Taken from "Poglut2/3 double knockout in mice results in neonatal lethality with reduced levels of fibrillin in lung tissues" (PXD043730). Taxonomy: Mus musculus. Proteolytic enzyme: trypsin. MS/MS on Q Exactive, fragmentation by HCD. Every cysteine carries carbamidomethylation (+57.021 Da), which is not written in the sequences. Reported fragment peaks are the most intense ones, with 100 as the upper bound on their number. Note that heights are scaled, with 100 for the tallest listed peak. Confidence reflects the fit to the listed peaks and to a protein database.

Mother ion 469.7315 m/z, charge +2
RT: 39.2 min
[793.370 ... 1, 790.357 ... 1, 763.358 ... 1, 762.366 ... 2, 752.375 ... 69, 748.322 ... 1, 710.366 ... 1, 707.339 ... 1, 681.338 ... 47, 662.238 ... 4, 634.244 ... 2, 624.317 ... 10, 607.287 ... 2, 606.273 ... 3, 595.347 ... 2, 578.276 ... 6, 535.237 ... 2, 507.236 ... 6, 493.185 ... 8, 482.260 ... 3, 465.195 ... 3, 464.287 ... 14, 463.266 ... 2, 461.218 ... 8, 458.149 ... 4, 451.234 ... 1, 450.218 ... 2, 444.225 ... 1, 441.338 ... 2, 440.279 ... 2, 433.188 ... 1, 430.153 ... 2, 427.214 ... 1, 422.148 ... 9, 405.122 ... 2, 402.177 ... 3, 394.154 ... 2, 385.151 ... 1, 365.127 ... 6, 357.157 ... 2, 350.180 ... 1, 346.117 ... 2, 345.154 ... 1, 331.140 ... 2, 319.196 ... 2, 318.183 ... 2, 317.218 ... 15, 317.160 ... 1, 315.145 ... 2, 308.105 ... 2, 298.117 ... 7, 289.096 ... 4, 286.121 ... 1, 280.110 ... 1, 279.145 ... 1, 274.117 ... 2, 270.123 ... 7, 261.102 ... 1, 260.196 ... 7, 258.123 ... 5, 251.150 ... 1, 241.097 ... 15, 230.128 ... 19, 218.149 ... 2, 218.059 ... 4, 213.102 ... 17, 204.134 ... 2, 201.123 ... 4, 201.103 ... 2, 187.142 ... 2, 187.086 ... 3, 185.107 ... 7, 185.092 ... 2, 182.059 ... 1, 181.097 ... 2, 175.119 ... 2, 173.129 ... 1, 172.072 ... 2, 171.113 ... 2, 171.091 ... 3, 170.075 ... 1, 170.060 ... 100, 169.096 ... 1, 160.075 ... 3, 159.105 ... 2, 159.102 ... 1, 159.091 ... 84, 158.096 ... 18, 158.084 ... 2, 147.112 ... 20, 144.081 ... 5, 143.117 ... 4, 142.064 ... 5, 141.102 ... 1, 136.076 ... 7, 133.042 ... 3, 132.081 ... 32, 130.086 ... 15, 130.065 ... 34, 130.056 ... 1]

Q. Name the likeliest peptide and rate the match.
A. {"WAGCFGIK": "99%"}

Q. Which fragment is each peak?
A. 130.09 (y1-NH3), 133.04 (imm C(cam)), 143.12 (int. GI-CO), 147.11 (y1), 159.09 (imm W), 171.11 (int. GI), 218.06 (int. GC), 230.13 (a2), 258.12 (b2), 260.20 (y2), 280.11 (int. CF-CO), 289.10 (int. AGC), 308.11 (int. CF), 315.15 (b3), 317.22 (y3), 318.18 (int. FGI), 365.13 (int. GCF), 422.15 (int. GCFG), 461.22 (precursor-NH3++), 464.29 (y4), 607.29 (y5-NH3), 624.32 (y5), 681.34 (y6), 752.38 (y7)

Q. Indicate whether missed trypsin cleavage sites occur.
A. No missed cleavages.

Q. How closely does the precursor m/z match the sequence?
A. +0.5 ppm, based on a calculated m/z of 469.7313.

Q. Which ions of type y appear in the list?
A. y1, y2, y3, y4, y5, y6 and y7.